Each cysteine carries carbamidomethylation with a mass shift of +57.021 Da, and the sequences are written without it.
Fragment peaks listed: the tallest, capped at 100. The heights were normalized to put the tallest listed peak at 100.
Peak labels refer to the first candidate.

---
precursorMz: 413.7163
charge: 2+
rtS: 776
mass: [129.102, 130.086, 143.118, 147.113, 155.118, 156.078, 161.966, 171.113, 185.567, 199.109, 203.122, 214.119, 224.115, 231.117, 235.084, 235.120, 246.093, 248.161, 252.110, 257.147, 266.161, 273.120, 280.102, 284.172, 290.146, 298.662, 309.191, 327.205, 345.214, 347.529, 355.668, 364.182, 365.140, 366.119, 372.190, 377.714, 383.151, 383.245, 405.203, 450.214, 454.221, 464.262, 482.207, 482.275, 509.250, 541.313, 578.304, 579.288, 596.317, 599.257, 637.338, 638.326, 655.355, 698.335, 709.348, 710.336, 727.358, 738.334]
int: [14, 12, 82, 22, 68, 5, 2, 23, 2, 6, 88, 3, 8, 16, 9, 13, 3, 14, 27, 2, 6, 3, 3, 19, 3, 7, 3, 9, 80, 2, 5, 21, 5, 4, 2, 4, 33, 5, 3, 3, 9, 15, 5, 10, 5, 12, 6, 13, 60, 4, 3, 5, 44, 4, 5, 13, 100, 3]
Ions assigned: y1 147.113, y2 248.161, y3 345.214, y4 482.275, y5 596.317, y5++ 298.662, y6 727.358, y6++ 364.182, b2 231.117, y1-H2O 129.102, y1-NH3 130.086, y3-H2O 327.205, y4-H2O 464.262, y5-H2O 578.304, y5-NH3 579.288, y5-NH3++ 290.146, y6-H2O 709.348, y6-NH3 710.336, y6-NH3++ 355.668, a2 203.122, parent-NH3++ 405.203, internal PT-CO 171.113, internal PT 199.109, internal NH-CO 224.115, internal HP 235.120, internal MN 246.093, internal NH 252.110, internal MNH 383.151, internal NHPT 450.214
Peptide candidates:
1. VMNHPTK (very strong, 99%)
Chemical formula: C35H59N11O10S; Calculated monoisotopic mass: 825.4167 Da; Precursor mass error: +1.6 ppm

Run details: Derived from Dicentrarchus labrax. The sample: material: blood serum. Proteins were subjected to digestion with trypsin. The mass spectrometer was Orbitrap Exploris 480.